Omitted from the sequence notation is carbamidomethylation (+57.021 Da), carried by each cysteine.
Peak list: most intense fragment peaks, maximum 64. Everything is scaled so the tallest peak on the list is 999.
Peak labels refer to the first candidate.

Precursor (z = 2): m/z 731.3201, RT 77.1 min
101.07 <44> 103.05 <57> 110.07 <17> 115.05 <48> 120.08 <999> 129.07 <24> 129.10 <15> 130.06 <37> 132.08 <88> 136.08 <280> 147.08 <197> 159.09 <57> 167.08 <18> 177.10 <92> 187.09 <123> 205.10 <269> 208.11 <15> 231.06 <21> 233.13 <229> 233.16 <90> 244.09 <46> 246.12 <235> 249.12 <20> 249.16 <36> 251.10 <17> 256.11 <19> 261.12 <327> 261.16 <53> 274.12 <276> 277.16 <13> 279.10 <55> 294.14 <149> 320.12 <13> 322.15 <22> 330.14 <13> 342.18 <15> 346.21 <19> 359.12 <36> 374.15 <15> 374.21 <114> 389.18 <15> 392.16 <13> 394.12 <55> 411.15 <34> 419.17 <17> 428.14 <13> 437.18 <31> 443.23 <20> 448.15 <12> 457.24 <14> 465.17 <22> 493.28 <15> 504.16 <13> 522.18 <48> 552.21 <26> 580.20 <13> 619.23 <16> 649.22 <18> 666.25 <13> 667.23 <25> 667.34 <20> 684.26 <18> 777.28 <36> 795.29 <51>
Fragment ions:
| m/z | ion |
|---|---|
| 147.08 | y2 |
| 294.14 | y3 |
| 667.34 | y6 |
| 274.12 | b2 |
| 437.18 | b3 |
| 552.21 | b4 |
| 667.23 | b5 |
| 795.29 | b6 |
| 129.07 | y2-H2O |
| 256.11 | b2-H2O |
| 419.17 | b3-H2O |
| 649.22 | b5-H2O |
| 777.28 | b6-H2O |
| 246.12 | a2 |
| 177.10 | int. FG-CO |
| 205.10 | int. FG |
| 231.06 | int. DD |
| 233.13 | int. PY-CO |
| 233.16 | int. IF-CO |
| 244.09 | int. DQ |
| 251.10 | int. YD-CO |
| 261.12 | int. PY |
| 261.16 | int. IF |
| 279.10 | int. YD |
| 359.12 | int. DDQ |
| 374.21 | int. PYI |
| 389.18 | int. QPY |
| 394.12 | int. YDD |
| 465.17 | int. WYD |
| 522.18 | int. YDDQ |
| 580.20 | int. WYDD |
| 101.07 | imm Q |
| 120.08 | imm F |
| 136.08 | imm Y |
| 159.09 | imm W |
Shortlist:
  SWYDDQPYIFGA (50%)
  SWYDDQPYLFGA (50%)
The sequence fits with Ile and with Leu.
Precursor neutral mass: 1460.626 Da

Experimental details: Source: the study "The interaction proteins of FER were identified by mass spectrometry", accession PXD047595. Taxon: Arabidopsis thaliana. Proteins were proteolysed with trypsin. Setup: Q Exactive Plus, HCD.